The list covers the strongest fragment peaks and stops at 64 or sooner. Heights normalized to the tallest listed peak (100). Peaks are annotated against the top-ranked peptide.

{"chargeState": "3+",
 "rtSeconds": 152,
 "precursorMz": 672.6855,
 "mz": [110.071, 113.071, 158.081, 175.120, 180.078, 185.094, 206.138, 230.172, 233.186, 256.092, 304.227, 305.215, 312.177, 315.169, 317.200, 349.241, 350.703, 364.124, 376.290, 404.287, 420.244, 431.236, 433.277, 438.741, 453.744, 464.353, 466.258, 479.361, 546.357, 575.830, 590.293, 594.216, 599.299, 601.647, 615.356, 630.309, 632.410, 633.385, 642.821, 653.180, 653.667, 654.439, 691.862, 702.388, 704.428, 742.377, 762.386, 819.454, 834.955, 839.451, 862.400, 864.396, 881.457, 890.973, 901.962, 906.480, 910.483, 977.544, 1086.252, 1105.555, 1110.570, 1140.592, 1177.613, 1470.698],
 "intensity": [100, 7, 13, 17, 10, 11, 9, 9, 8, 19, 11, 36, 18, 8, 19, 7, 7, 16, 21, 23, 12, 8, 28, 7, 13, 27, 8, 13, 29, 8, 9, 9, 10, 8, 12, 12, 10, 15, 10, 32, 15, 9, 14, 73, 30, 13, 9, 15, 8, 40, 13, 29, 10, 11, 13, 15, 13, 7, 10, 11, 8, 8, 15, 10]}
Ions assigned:
ion	m/z
y1 +R	175.120
y5	615.356
y6 +S	702.388
y7 +H	839.451
y8 +A	910.483
y10 +AE	1110.570
y11^2 +S	599.299
y14 +SAD	1470.698
b1 +(tmtpro)-Q	433.277
b2 +L	546.357
b3 +S	633.385
b4 +A	704.428
b5 +D	819.454
b6 +S	906.480
b9 +AEA	1177.613
y11-H2O^2	590.293
int(SLN)	315.169
imm(H)	110.071
tag ion	305.215
Interpretation: (tmtpro)-QLSADSAEAHSLNVNR
ID confidence: 0.99
PTMs: a TMTpro tag on the N-terminus | Monoisotopic mass: 2015.0357 Da | Share of listed intensity explained: 46% | Protein: Serine/threonine-protein kinase SIK3 (SIK3, Q9Y2K2) | Precursor neutral mass: 2015.035 Da | Order taken from the database: A7-E8, L12-N15

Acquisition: Source organism: Homo sapiens. Recorded for this sample: run type: fraction series; material: spinal cord tissue; extract: high-pH reversed-phase peptide fraction; fraction: 55. The digest was prepared with trypsin. Note that the data were acquired on Orbitrap Astral with HCD fragmentation.